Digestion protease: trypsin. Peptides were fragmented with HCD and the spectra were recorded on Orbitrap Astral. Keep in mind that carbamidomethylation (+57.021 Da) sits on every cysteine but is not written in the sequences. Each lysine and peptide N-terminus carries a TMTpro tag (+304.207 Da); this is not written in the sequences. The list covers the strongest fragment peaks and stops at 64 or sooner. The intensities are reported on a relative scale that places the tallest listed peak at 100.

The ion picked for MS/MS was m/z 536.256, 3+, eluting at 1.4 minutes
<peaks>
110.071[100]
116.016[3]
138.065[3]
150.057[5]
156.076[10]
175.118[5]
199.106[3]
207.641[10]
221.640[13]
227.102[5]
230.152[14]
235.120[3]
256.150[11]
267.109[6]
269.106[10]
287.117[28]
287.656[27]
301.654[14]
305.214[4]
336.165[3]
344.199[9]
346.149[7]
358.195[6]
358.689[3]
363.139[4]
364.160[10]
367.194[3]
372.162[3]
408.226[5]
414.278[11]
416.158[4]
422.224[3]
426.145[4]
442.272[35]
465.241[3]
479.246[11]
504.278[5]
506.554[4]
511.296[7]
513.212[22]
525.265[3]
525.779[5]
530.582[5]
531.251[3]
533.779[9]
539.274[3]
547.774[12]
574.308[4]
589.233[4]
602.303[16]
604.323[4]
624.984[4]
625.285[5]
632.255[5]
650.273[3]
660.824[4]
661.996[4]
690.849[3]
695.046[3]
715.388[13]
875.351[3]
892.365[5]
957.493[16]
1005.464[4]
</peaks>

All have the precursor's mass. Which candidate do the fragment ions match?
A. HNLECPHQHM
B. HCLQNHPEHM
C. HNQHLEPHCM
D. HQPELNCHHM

HCLQNHPEHM, labeled B.

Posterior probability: 99%
What each peak is:
110.071 immonium H
442.272 b1
287.117 y2
513.212 y4
602.303 b2
957.493 b5
301.654 b2²⁺
221.640 b1²⁺
715.388 b3
547.774 b6²⁺
479.246 b5²⁺
414.278 a1
269.106 y2-H2O
364.160 int(HPE)
346.149 int(HPE-H2O)
358.195 b3²⁺
267.109 int(EH)
632.255 y5-H2O
530.582 precursor-NH3³⁺
150.057 y1
892.365 y7
227.102 int(PE)
416.158 y3
660.824 b8²⁺
574.308 a2
1005.464 y8
305.214 tag ion
650.273 y5
422.224 b4²⁺
199.106 int(PE-CO)
235.120 int(HP)
875.351 y7-NH3